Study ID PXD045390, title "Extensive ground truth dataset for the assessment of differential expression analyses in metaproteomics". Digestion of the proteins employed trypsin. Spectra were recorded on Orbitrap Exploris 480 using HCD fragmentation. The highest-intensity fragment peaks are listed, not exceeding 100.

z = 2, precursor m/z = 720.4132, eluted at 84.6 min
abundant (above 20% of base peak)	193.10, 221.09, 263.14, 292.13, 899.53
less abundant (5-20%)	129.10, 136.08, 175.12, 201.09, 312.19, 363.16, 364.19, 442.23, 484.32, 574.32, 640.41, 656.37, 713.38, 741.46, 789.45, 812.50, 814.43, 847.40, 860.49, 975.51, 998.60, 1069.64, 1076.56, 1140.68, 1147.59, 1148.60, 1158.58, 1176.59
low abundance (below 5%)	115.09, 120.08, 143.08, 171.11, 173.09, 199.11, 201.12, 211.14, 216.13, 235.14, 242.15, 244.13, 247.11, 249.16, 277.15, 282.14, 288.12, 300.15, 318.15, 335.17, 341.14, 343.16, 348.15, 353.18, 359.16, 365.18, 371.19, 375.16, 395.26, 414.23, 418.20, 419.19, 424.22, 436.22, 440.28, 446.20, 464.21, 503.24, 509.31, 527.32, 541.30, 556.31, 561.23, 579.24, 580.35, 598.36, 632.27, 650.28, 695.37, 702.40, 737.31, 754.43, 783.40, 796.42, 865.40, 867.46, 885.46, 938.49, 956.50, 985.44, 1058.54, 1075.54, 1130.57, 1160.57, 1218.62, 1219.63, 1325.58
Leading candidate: EAVAAVSATGVPIVR, 0.99
Modified residues: none; Calculated monoisotopic mass: 1438.8144 Da; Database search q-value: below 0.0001; Neutral mass: 1438.812 Da; Order not shown by the fragments: E1-A2, G10-V11, P12-V14
Peaks accounted for: 175.12 = y1; 484.32 = y4; 640.41 = y6; 741.46 = y7; 812.50 = y8; 899.53 = y9; 998.60 = y10; 1069.64 = y11; 1140.68 = y12; 201.09 = b2; 300.15 = b3; 371.19 = b4; 442.23 = b5; 541.30 = b6; 956.50 = b11; 282.14 = b3-H2O; 353.18 = b4-H2O; 424.22 = b5-H2O; 938.49 = b11-H2O; 173.09 = a2; 414.23 = a5